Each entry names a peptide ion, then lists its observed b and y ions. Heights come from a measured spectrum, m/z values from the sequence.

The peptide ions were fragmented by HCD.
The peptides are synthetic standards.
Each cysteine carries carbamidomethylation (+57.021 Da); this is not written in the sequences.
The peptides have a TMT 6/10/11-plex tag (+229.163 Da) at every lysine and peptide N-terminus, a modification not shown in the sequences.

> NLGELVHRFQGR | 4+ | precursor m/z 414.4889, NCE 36
175.1190	18	y1
232.1404	5	y2
267.4807	10	y6^3
300.5035	3	y7^3
332.1879	12	y5^2
344.2131	100	b1
360.1990	5	y3
400.7173	66	y6^2
450.2516	61	y7^2
457.2972	32	b2
494.2789	3	b11^3
506.7936	45	y8^2
514.3187	48	b3
571.3149	17	y9^2
599.8256	17	y10^2
643.3613	50	b4
663.3685	1	y5
756.4453	8	b5
855.5137	1	b6

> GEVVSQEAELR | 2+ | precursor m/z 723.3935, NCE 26
175.1190	33	y1
287.1917	7	b1
288.2030	100	y2
416.2343	28	b2
417.2456	6	y3
488.2827	36	y4
515.3027	26	b3
515.7800	6	y9^2
580.3013	3	y10^2
614.3711	32	b4
701.4031	17	b5
745.3839	6	y6
829.4617	11	b6
832.4159	21	y7
931.4843	19	y8
958.5043	43	b7
1029.5414	14	b8
1030.5527	25	y9
1158.5840	75	b9
1159.5953	48	y10
1271.6681	17	b10

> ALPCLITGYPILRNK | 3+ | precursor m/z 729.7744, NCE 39
301.2073	100	b1
323.7135	1	y3^2
376.2757	15	y1
380.2556	2	y4^2
414.2914	90	b2
485.3240	15	y6^2
490.3187	14	y2
511.3441	1	b3
566.8557	3	y7^2
595.3664	9	y8^2
645.8902	10	y9^2
671.3748	22	b4
702.4323	8	y10^2
758.9742	7	y11^2
759.5038	6	y4
784.4589	21	b5
838.9896	8	y12^2
849.5023	2	b13^2
872.5879	2	y5
887.5160	53	y13^2
897.5429	6	b6
906.5238	1	b14^2
944.0580	7	y14^2
969.6407	18	y6
998.5906	2	b7
1055.6121	5	b8
1132.7040	2	y7
1189.7255	9	y8
1218.6754	3	b9
1290.7732	13	y9
1403.8572	5	y10
1516.9413	2	y11